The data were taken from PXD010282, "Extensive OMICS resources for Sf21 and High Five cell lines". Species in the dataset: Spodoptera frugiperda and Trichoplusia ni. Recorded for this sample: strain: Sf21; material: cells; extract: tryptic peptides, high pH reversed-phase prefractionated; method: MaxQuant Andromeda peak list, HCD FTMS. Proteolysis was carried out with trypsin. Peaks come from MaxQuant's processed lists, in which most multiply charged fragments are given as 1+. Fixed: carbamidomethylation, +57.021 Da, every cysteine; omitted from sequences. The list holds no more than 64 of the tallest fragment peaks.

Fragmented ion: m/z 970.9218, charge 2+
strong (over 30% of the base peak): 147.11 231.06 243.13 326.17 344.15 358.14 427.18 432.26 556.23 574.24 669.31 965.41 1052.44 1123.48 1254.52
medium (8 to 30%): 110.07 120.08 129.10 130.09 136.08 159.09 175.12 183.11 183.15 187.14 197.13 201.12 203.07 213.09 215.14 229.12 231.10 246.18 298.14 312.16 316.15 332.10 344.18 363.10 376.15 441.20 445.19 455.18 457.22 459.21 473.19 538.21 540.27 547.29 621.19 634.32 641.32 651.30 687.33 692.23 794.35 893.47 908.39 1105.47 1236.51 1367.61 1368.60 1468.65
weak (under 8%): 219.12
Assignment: DDLETLMASGNCSDWVK
Probability correct: 0.99
Cleavages seen: 15 of 16; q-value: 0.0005; Order taken from the database: none
Peak annotations:
* 147.11 = y1
* 246.18 = y2
* 432.26 = y3
* 547.29 = y4
* 634.32 = y5
* 794.35 = y6
* 908.39 = y7
* 965.41 = y8
* 1052.44 = y9
* 1123.48 = y10
* 1254.52 = y11
* 1367.61 = y12
* 1468.65 = y13
* 231.06 = b2
* 344.15 = b3
* 473.19 = b4
* 574.24 = b5
* 129.10 = y1-H2O
* 130.09 = y1-NH3
* 1105.47 = y10-H2O
* 1236.51 = y11-H2O
* 455.18 = b4-H2O
* 556.23 = b5-H2O
* 669.31 = b6-H2O
* 203.07 = a2
* 316.15 = a3
* 445.19 = a4
* 187.14 = internal TL-CO
* 197.13 = internal TL-H2O
* 201.12 = internal DL-CO
* 213.09 = internal ET-H2O
* 215.14 = internal TL
* 229.12 = internal DL
* 231.10 = internal ET
* 243.13 = internal LE
* 326.17 = internal LET-H2O
* 332.10 = internal GNC
* 344.18 = internal LET
* 363.10 = internal CSD
* 459.21 = internal DLET
* 159.09 = immonium W